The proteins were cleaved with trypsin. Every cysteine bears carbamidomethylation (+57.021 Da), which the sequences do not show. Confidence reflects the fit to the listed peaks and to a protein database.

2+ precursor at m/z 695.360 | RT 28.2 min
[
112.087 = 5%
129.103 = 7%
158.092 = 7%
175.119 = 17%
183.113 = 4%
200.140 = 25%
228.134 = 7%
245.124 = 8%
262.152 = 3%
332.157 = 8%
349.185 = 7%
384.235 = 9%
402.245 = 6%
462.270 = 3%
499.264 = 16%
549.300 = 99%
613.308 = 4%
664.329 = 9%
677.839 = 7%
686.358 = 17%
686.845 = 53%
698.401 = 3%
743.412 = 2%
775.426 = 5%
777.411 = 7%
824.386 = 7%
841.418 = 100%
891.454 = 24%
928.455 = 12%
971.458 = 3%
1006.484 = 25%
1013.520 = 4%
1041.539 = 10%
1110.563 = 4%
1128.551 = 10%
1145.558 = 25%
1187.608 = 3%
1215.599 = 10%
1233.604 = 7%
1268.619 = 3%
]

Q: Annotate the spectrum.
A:
175.119: y1 +R
262.152: y2 +S
349.185: y3 +S
462.270: y4 +L
549.300: y5 +S
664.329: y6 +D
777.411: y7 +L
891.454: y8 +N
1006.484: y9 +D
228.134: b2 +NI
384.235: b3 +R
499.264: b4 +D
613.308: b5 +N
841.418: b7 +LD
928.455: b8 +S
1041.539: b9 +L
1215.599: b11 +SS
158.092: y1-NH3
245.124: y2-NH3
332.157: y3-NH3
1145.558: y10-NH3
824.386: b7-NH3
1110.563: b10-H2O
200.140: a2
1187.608: a11
686.358: p-H2O^2
686.845: p-NH3^2
112.087: R-NH3 immonium

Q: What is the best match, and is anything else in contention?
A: NIRDNLDSLSSR
Confidence: 0.99

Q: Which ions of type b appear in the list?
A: b2, b3, b4, b5, b7, b8, b9 and b11.